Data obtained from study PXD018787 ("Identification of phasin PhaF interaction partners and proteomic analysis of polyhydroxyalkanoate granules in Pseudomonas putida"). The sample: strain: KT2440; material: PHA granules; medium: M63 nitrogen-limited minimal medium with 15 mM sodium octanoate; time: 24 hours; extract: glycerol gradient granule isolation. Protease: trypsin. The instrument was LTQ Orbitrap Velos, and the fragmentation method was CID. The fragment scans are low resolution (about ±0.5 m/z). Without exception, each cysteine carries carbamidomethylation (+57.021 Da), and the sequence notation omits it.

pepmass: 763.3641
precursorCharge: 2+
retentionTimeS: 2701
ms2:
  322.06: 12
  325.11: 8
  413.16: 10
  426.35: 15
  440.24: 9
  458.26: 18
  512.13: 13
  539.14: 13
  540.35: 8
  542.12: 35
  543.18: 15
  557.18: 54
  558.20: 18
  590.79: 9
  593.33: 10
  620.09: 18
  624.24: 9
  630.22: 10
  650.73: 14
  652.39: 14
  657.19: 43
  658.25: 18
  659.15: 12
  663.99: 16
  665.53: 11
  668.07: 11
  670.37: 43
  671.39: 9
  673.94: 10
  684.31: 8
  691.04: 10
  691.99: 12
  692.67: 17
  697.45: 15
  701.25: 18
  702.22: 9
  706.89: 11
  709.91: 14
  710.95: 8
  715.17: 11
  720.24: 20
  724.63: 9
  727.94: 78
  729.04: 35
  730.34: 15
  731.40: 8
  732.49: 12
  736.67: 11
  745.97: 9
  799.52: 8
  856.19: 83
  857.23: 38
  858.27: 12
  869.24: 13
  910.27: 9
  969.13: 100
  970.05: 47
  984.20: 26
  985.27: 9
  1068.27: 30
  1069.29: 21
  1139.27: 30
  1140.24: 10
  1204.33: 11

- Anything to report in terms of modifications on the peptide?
  Yes, this peptide carries oxidation on M13.

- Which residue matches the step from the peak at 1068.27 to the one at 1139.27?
  The difference is 71.00, which corresponds to alanine (A), residue mass 71.04.

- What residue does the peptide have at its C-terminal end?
  Arginine, R.

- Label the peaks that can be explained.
  322.06 y(2) | 542.12 y(4) | 657.19 y(5) | 727.94 y(6) | 856.19 y(7) | 969.13 y(8) | 1068.27 y(9) | 1139.27 y(10) | 684.31 y(12)^2 | 458.26 b(5) | 557.18 b(6) | 670.37 b(7) | 869.24 b(9) | 984.20 b(10) | 1204.33 b(12) | 539.14 b(6)-18 | 543.18 y(4) M+1 | 558.20 b(6) M+1 | 658.25 y(5) M+1 | 671.39 b(7) M+1 | 729.04 y(6) M+1 | 857.23 y(7) M+1 | 970.05 y(8) M+1 | 985.27 b(10) M+1 | 1069.29 y(9) M+1 | 1140.24 y(10) M+1

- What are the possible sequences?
  1) TGDIAVIQADGYM(+15.99)R: 99%

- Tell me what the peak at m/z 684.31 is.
  The signal at m/z 684.31 corresponds to y(12)^2, namely the last 12 residues (DIAVIQADGYMR), charge 2+.